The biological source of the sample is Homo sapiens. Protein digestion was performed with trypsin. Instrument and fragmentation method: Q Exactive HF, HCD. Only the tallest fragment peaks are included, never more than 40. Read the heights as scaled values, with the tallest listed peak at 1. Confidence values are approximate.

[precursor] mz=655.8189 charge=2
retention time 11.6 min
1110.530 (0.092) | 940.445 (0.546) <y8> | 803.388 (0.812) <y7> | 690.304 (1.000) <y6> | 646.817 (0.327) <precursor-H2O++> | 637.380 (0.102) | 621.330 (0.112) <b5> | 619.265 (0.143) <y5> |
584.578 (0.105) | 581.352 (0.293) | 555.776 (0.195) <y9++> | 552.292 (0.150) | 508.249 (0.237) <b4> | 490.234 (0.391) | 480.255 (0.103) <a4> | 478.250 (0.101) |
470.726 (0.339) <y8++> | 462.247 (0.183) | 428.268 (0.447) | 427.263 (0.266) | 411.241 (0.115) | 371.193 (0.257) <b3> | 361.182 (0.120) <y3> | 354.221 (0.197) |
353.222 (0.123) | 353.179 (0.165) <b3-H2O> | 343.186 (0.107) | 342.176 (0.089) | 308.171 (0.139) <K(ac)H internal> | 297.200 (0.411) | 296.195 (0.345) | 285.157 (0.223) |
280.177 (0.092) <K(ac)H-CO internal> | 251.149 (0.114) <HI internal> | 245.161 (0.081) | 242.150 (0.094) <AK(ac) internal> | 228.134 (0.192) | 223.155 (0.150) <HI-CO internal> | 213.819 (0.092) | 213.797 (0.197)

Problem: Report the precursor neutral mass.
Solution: That works out to 1309.623 Da: (m/z − 1.00728) × 2.

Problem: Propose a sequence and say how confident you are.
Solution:
  EAK(ac)HIAEEADR, probability 99%